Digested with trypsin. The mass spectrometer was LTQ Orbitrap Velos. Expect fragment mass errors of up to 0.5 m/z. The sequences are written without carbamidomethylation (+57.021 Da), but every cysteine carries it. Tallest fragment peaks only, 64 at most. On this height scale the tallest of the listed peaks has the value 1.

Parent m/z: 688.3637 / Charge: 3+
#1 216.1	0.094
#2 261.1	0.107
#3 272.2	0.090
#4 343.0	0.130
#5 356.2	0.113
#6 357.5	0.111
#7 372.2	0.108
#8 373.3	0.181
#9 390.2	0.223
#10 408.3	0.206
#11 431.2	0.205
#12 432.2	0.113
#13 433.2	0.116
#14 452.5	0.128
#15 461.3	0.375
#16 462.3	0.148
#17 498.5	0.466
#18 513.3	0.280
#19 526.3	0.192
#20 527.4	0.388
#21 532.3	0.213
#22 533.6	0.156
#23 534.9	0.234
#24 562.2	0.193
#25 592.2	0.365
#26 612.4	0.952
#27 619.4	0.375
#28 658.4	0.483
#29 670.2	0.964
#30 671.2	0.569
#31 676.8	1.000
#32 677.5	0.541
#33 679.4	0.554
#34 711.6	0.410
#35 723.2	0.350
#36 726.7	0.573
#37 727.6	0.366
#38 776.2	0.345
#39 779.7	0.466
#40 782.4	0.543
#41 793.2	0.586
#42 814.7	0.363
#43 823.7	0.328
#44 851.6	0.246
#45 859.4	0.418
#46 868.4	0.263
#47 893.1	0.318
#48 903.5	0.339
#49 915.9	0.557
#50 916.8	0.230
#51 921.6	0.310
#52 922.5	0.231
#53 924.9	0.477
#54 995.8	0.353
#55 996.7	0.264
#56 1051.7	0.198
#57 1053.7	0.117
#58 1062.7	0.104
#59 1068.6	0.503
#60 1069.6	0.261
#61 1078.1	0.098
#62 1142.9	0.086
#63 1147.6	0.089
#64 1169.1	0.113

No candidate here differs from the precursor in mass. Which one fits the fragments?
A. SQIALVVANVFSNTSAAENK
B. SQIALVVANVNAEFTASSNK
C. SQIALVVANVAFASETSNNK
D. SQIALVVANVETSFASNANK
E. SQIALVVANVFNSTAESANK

Answer: A

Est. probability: 0.99
What each peak is:
261.1  y2
390.2  y3
461.3  y4
532.3  y5
619.4  y6
921.6  y9
1068.6  y10
534.9  y10++
676.8  y13++
726.7  y14++
776.2  y15++
868.4  y17++
924.9  y18++
216.1  b2
513.3  b5
612.4  b6
711.6  b7
995.8  b10
498.5  b10++
1142.9  b11
723.2  b14++
373.3  y3-NH3
793.2  b16-H2O++
893.1  b18-H2O++
372.2  y3-H2O or a4
462.3  y4 iso1
922.5  y9 iso1
996.7  b10 iso1
1069.6  y10 iso1